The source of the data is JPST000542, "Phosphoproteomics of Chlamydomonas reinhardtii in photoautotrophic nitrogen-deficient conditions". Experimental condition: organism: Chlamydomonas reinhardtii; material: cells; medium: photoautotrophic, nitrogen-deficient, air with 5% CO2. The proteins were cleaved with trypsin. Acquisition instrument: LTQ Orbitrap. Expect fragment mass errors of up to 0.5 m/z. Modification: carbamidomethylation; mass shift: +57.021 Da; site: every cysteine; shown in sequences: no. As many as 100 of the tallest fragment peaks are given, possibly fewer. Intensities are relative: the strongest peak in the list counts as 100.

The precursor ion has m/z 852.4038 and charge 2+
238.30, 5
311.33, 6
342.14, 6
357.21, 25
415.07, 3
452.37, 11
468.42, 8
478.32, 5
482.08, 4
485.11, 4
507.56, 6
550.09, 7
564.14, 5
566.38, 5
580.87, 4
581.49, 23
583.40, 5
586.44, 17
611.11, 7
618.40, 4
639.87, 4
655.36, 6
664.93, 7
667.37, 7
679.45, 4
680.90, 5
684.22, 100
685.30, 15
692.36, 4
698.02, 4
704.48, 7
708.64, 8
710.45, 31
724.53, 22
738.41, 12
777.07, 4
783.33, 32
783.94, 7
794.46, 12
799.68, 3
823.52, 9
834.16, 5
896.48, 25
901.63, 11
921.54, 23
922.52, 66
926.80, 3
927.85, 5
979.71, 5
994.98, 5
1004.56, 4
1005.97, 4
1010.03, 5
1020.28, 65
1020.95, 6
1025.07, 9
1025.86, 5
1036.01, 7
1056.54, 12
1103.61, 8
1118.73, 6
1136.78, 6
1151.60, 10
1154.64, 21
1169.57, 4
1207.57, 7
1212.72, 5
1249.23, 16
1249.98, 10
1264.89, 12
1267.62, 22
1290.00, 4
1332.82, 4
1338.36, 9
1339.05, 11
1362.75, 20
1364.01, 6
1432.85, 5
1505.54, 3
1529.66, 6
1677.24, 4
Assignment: VVS[+79.9663]AIEEIVTQLS[+79.9663]R
Reliability: 0.99
Precursor mass error: -0.8 ppm | Residues the ladder does not order: V1-A4, Q11-L12
Annotated peaks: 342.14 y2; 583.40 y4; 684.22 y5; 783.33 y6; 896.48 y7; 1154.64 y9; 1267.62 y10; 550.09 b5; 679.45 b6; 921.54 b8; 1020.28 b9; 1362.75 b12; 1529.66 b13; 357.21 y3-H3PO4; 485.11 y4-H3PO4; 566.38 y4-NH3; 586.44 y5-H3PO4; 667.37 y5-NH3; 1056.54 y9-H3PO4; 1169.57 y10-H3PO4; 704.48 y12-H3PO4^2; 452.37 b5-H3PO4; 581.49 b6-H3PO4; 710.45 b7-H3PO4; 823.52 b8-H3PO4; 922.52 b9-H3PO4; 1103.61 b10-H2O; 1151.60 b11-H3PO4; 1264.89 b12-H3PO4